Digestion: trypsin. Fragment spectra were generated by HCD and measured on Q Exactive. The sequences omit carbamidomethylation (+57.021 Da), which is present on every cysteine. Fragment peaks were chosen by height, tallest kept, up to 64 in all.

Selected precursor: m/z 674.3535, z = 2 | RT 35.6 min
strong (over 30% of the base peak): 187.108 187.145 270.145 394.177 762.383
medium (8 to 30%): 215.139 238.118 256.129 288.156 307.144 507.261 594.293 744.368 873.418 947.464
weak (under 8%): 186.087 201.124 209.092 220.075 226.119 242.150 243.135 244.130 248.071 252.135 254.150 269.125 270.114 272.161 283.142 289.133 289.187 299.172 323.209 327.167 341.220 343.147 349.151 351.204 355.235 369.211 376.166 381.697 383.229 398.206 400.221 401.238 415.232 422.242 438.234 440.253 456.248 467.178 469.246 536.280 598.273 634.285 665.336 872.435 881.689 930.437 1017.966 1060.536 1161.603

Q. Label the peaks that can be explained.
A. y2 at 307.144 | y3 at 394.177 | y4 at 507.261 | y5 at 594.293 | y6 at 665.336 | y7 at 762.383 | y7(2+) at 381.697 | y9 at 947.464 | y11 at 1161.603 | b2 at 187.108 | b3 at 288.156 | b4 at 401.238 | y2-18 at 289.133 | y3-18 at 376.166 | y7-18 at 744.368 | y8-18 at 872.435 | y8-17 at 873.418 | y9-17 at 930.437 | b3-18 at 270.145 | b4-18 at 383.229 | b5-18 at 440.253 | internal-GQ at 186.087 | internal-TI-28 at 187.145 | internal-VT at 201.124 | internal-TI at 215.139 | internal-SC-28 at 220.075 | internal-QP at 226.119 | internal-PAS-18 at 238.118 | internal-SC at 248.071 | internal-TIG-18 at 254.150 | internal-PAS at 256.129 | internal-TIG at 272.161 | internal-GQP at 283.142 | internal-IGQ at 299.172 | internal-TIGQ at 400.221 | internal-PASIS at 456.248

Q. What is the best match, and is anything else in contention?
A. SVTIGQPASISCK 0.99

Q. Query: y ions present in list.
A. y2, y3, y4, y5, y6, y7, y9 and y11.

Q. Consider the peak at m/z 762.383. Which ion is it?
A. At m/z 762.383: y7, corresponding to the last 7 residues (PASISCK), charge 1+.

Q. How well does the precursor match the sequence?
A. The expected m/z is 674.3505, making the error +4.5 ppm.